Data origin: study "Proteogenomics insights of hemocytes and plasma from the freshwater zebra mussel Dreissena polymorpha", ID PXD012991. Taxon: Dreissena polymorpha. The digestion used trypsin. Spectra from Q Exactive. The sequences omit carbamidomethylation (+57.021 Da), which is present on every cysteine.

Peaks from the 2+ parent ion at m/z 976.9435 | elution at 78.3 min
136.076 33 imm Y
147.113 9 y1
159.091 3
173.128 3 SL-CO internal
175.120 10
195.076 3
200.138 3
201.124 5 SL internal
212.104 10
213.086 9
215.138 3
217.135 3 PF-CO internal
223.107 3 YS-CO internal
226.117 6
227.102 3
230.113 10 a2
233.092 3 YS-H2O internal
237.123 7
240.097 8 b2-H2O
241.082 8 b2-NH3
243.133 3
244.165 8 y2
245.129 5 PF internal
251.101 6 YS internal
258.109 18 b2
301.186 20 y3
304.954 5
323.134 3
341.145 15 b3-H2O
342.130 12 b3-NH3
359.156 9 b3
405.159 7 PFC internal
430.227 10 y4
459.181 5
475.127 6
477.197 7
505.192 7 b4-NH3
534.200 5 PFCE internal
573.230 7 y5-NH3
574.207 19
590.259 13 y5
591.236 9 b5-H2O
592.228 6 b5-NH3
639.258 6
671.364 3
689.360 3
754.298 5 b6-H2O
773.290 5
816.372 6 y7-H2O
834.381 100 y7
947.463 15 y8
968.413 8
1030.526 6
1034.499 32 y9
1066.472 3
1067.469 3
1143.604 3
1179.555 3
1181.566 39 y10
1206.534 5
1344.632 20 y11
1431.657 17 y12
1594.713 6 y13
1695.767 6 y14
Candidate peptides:
* QETYSYFSLPFCEGPK 99%
Molecular formula: C90H125N19O28S | Precursor mass error: +3.2 ppm | Bond coverage: 13 of 15 | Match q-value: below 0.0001 | Protein match: Transmembrane 9 superfamily member (DPMN_025540, A0A9D4LTG3) | Protein's organism: Dreissena polymorpha